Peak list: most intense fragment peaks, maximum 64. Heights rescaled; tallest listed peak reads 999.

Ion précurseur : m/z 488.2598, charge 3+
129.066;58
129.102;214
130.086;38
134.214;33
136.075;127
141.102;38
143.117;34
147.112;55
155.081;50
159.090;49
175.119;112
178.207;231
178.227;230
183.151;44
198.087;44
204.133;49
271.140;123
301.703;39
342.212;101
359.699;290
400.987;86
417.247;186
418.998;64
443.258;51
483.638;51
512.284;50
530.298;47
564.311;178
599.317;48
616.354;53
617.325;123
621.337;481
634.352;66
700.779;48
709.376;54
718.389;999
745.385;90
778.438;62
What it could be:
1. VK(gg)TSSQPGFLER - 99%
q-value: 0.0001
Source protein: Transmembrane protein 43 (TMEM43, Q9BTV4)
Protein's organism: Homo sapiens
Residues the ladder does not order: V1-K2, L10-E11
Peak assignments: 718.389 y(6); 621.337 y(5); 359.699 y(6)++; 417.247 y(3); 564.311 y(4); 617.325 b(5); 175.119 y(1); 342.212 b(2); 745.385 b(6); 443.258 b(3); 155.081 int(PG); 512.284 b(4)-H2O; 599.317 b(5)-H2O; 530.298 b(4)

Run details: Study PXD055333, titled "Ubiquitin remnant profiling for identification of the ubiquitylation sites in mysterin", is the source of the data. Sample species: Homo sapiens. Sample details: strain: HEK293T; material: cells; extract: K-ε-GG ubiquitin remnant peptide enrichment. Peptides were produced with trypsin as the protease. Acquisition: HCD on Orbitrap Fusion Lumos.